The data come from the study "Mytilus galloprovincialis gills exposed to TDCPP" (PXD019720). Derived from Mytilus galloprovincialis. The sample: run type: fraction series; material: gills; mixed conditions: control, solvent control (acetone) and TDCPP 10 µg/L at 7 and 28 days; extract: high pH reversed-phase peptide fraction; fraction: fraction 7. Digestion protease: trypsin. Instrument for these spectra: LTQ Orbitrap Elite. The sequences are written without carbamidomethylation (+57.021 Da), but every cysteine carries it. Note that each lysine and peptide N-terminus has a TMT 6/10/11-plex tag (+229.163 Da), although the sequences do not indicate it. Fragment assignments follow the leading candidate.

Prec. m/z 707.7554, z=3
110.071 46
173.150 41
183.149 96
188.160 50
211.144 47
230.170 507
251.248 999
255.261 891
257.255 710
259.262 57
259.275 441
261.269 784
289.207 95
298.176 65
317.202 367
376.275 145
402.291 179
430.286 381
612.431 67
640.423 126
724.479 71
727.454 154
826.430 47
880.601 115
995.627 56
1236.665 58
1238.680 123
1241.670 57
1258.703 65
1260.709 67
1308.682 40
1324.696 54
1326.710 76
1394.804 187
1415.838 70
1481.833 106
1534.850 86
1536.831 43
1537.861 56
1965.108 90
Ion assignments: y1 +K at 376.28, y3 +FK at 880.60, y4 +D at 995.63, y8 at 1394.80, y9 +S at 1481.83, b1 +S at 317.20, b2 +L at 430.29, b4 +PI at 640.42, b5 +S at 727.45, a1 at 289.21, a2 at 402.29, a4 at 612.43, internal-PIS at 298.18, whole tag at 230.17
Peptide matches:
1) SLPISPNTSDFKK	99%
Chemical formula: C88[13C]12H164N19[15N]3O27
Explained intensity: 33%